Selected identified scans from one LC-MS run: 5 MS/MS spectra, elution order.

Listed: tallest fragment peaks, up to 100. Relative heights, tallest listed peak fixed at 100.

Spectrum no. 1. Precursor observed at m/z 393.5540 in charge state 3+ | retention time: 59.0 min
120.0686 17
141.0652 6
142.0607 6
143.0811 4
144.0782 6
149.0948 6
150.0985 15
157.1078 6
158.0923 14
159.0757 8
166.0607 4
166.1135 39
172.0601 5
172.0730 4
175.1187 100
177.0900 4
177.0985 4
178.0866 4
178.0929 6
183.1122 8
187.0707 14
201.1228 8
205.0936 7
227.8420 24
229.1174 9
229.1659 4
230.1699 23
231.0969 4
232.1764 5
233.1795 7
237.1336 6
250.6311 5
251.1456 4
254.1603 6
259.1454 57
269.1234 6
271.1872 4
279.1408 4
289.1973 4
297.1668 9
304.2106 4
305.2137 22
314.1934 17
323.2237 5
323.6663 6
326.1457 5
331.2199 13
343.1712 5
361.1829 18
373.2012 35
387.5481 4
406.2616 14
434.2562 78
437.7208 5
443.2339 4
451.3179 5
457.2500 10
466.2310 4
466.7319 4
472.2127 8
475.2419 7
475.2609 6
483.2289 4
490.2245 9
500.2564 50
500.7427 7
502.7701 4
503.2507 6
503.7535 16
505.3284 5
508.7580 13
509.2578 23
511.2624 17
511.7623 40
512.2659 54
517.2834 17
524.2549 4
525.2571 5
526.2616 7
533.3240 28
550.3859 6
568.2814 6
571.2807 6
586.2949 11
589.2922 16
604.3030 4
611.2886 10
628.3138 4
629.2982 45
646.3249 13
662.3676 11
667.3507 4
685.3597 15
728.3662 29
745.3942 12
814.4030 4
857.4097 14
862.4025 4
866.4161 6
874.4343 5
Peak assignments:
157.1078 y1-H2O+
158.0923 y1-NH3+
159.0757 EG-CO internal
166.1135 y2++
175.1187 y1+
187.0707 EG internal
201.1228 VE-CO internal
229.1174 VE internal
250.6311 y4-NH3++
259.1454 y4++
305.2137 cleaved tag
314.1934 y2-NH3+
323.6663 y5++
331.2199 y2+
343.1712 GER internal
373.2012 y6++
387.5481 prec-H2O+++
406.2616 a1+
434.2562 b1+
443.2339 y3-NH3+
472.2127 EGER internal
500.2564 y4-NH3+
502.7701 b6++
505.3284 a2+
517.2834 y4+
533.3240 b2+
628.3138 y5-H2O+
629.2982 y5-NH3+
646.3249 y5+
662.3676 b3+
728.3662 y6-NH3+
745.3942 y6+
Ranking:
  [+304.2071]-EVEGERR: 0.99
Share of listed intensity explained: 53%
Observed mass: 1177.640 Da

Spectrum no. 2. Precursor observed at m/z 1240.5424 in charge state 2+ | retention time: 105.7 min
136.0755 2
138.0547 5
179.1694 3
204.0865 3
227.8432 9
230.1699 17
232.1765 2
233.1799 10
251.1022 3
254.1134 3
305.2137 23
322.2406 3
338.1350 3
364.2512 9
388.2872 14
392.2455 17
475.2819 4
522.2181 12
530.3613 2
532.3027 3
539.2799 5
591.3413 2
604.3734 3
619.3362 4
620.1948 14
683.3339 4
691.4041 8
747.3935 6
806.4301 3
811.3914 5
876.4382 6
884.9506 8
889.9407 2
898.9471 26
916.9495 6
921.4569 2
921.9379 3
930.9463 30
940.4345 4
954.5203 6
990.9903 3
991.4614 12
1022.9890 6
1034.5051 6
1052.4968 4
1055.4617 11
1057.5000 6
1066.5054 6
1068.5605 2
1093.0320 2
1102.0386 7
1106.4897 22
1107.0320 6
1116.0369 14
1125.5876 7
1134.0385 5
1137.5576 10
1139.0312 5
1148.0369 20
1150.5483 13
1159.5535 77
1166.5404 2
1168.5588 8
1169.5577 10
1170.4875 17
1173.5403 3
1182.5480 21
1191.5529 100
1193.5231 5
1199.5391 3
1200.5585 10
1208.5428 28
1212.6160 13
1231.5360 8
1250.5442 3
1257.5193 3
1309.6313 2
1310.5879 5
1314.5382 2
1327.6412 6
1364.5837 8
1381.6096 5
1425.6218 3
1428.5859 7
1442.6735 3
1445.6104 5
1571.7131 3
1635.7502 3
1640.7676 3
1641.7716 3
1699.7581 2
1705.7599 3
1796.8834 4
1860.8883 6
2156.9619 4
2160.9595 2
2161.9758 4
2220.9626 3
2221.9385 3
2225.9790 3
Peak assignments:
136.0755 immonium Y
251.1022 y2-H2O+
305.2137 cleaved tag
338.1350 y3-H3PO4+
364.2512 a1+
392.2455 b1+
475.2819 b2-CH4SO+
522.2181 y5-H3PO4+
530.3613 K[+304.2071]P internal
532.3027 b3-CH4SO+
539.2799 b2+
604.3734 GNK[+304.2071] internal
619.3362 b4-CH4SO+
620.1948 y5+
683.3339 b4+
691.4041 SGNK[+304.2071] internal
747.3935 b5-CH4SO+
811.3914 b5+
876.4382 b6-CH4SO+
921.9379 b12-H2O++
930.9463 b12++
940.4345 b6+
954.5203 y6-H3PO4+
991.4614 b7-CH4SO+
1022.9890 b14++
1052.4968 y6+
1055.4617 b7+
1057.5000 b15-H3PO4++
1068.5605 y7-H3PO4+
1106.4897 b15++
1125.5876 y8-H3PO4+
1139.0312 b16-H3PO4++
1166.5404 y7+
1170.4875 b8+
1191.5529 prec-H3PO4++
1193.5231 b9-CH4SO+
1208.5428 prec-CH4SO++
1212.6160 y9-H3PO4+
1231.5360 prec-H2O++
1250.5442 b10-CH4SO+
1257.5193 b9+
1310.5879 y9+
1314.5382 b10+
1327.6412 y10-H3PO4+
1364.5837 b11-CH4SO+
1425.6218 y10+
1428.5859 b11+
1442.6735 y11-H3PO4+
1571.7131 y12-H3PO4+
1699.7581 y13-H3PO4+
1796.8834 b12-CH4SO+
1860.8883 b12+
Ranking:
  [+304.2071]-SM[+15.9949]GSQEDDSGNK[+304.2071]PSS[+79.9663]YS: 0.85
  [+304.2071]-SM[+15.9949]GSQEDDSGNK[+304.2071]PSSYS[+79.9663]: 0.10
Positional isomers that this scan does not fully resolve.
Share of listed intensity explained: 56%
Source protein: COP9 signalosome complex subunit 3 (COPS3, Q9UNS2)
Observed mass: 2479.070 Da

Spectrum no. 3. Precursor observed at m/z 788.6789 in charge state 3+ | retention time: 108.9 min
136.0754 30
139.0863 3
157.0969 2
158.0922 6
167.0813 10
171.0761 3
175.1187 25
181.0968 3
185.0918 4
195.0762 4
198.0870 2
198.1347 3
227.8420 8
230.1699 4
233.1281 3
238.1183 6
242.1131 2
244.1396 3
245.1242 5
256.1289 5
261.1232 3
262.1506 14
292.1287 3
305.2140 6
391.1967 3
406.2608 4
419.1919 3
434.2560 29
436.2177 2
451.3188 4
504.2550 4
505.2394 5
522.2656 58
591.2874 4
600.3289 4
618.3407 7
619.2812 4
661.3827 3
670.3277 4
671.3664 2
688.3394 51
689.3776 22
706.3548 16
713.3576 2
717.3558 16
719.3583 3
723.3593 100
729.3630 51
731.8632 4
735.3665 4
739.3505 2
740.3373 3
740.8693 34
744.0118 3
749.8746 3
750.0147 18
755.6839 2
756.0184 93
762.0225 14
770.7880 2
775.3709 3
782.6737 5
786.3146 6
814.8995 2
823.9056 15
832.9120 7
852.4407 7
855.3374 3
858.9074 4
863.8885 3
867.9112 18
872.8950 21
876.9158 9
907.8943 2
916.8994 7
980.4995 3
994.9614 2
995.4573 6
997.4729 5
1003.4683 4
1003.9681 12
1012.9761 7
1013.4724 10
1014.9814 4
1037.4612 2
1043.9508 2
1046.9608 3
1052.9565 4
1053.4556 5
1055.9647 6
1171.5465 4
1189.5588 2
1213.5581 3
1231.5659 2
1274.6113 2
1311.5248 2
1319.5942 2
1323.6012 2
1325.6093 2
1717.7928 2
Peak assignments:
136.0754 immonium Y
157.0969 PS-CO internal
158.0922 y1-NH3+
167.0813 PS-H2O internal
175.1187 y1+
185.0918 PS internal
233.1281 PY-CO internal
238.1183 PSA-H2O internal
244.1396 y2-H2O+
245.1242 y2-NH3+
256.1289 PSA internal
261.1232 PY internal
262.1506 y2+
292.1287 YQ internal
305.2140 cleaved tag
406.2608 a1+
419.1919 PSAY internal
434.2560 b1+
504.2550 y4-H2O+
505.2394 y4-NH3+
522.2656 y4+
591.2874 y5-H3PO4+
600.3289 b3-H2O+
618.3407 b3+
661.3827 a4+
671.3664 b4-H2O+
688.3394 y6-H3PO4+
689.3776 b4+
706.3548 b10++
740.8693 b11-H3PO4++
756.0184 prec-H3PO4+++
782.6737 prec-H2O+++
786.3146 y6+
852.4407 b5+
855.3374 y7-H3PO4+
872.8950 b13-H3PO4++
916.8994 y16-H3PO4++
980.4995 b6+
Ranking:
  [+304.2071]-EPSAYQSSTRS[+79.9663]PS[+79.9663]PYSR: 0.85
  [+304.2071]-EPSAYQS[+79.9663]STRSPS[+79.9663]PYSR: 0.05
  [+304.2071]-EPSAYQSS[+79.9663]TRSPS[+79.9663]PYSR: 0.05
Positional isomers that this scan does not fully resolve.
Share of listed intensity explained: 54%
Source protein: Cyclin-dependent kinase 12 (CDK12, Q9NYV4)
Observed mass: 2363.015 Da

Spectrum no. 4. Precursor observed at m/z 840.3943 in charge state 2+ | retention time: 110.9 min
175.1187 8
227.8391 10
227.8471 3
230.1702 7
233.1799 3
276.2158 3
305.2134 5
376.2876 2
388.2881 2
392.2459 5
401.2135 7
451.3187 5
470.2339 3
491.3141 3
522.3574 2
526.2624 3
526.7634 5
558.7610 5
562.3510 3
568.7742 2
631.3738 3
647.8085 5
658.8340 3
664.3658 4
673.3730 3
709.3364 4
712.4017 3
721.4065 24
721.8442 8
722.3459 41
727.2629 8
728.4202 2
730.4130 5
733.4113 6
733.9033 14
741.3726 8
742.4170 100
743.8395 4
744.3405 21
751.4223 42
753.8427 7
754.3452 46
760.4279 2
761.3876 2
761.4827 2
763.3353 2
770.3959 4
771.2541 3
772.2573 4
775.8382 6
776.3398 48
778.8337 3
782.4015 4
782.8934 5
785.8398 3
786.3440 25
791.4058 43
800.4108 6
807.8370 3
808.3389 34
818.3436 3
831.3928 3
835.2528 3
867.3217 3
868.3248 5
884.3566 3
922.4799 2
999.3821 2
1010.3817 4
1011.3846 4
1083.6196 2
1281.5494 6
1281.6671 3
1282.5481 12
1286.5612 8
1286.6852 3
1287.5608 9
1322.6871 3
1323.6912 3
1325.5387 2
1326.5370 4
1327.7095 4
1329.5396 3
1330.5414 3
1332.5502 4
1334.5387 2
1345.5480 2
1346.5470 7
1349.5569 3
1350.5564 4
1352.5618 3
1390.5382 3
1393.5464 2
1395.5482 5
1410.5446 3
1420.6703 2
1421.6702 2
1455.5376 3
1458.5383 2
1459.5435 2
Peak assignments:
175.1187 y1+
305.2134 cleaved tag
392.2459 b1+
401.2135 y3+
470.2339 y4-H3PO4+
491.3141 b2+
562.3510 b3+
631.3738 b4-H3PO4+
744.3405 b10-H2O++
791.4058 prec-H3PO4++
831.3928 prec-H2O++
Ranking:
  [+304.2071]-SVAS[+79.9663]LNRS[+79.9663]PER: 0.90
Share of listed intensity explained: 13%
Source protein: Tyrosine-protein phosphatase non-receptor type 13 (PTPN13, Q12923)
Observed mass: 1678.774 Da

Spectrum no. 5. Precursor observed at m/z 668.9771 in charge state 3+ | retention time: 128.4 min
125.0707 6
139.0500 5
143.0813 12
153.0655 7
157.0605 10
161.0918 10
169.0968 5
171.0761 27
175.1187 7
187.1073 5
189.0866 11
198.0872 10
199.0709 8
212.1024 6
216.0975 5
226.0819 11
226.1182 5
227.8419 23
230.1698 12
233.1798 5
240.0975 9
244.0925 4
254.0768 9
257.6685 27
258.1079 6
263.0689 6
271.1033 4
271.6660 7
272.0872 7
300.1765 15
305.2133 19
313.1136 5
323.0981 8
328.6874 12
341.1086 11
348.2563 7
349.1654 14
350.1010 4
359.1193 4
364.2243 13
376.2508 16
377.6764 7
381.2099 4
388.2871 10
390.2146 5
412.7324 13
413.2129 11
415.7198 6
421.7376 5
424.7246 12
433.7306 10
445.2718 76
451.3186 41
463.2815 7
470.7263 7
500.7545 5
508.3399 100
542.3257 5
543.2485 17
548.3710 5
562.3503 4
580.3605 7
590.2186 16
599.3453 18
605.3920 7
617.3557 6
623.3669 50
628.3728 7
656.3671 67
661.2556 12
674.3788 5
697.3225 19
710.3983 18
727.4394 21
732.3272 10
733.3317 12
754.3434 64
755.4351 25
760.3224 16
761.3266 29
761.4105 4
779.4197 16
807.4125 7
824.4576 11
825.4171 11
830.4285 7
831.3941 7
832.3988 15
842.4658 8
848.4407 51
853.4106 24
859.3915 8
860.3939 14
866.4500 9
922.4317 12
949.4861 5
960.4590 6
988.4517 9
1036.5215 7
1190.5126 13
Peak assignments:
161.0918 ST-CO internal
169.0968 VS-H2O internal
171.0761 ST-H2O internal
187.1073 VS internal
189.0866 ST internal
212.1024 PGG internal
305.2133 cleaved tag
348.2563 a1+
376.2508 b1+
390.2146 y5-H3PO4++
433.7306 y6-H3PO4++
445.2718 b2-H3PO4+
451.3186 y1+
508.3399 y2+
542.3257 b3-H3PO4+
543.2485 b2+
599.3453 b4-H3PO4+
623.3669 y3+
656.3671 b5-H3PO4+
697.3225 b4+
710.3983 y4+
754.3434 b5+
755.4351 b6-H3PO4+
779.4197 y5-H3PO4+
825.4171 a6+
842.4658 b7-H3PO4+
853.4106 b6+
859.3915 y5-H2O+
866.4500 y6-H3PO4+
922.4317 b7-H2O+
Ranking:
  [+304.2071]-AS[+79.9663]PGGVSTSS[+79.9663]SDGK[+304.2071]: 0.90
  [+304.2071]-AS[+79.9663]PGGVSTS[+79.9663]SSDGK[+304.2071]: 0.05
Positional isomers that this scan does not fully resolve.
Share of listed intensity explained: 50%
Source protein: Atrophin-1 (ATN1, P54259)
Observed mass: 2003.909 Da

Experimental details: Taxonomy: Homo sapiens. Conditions of this sample: method: TMTpro 18-plex, Orbitrap HCD MS2. Digestion was done with trypsin. Precursors were fragmented using HCD.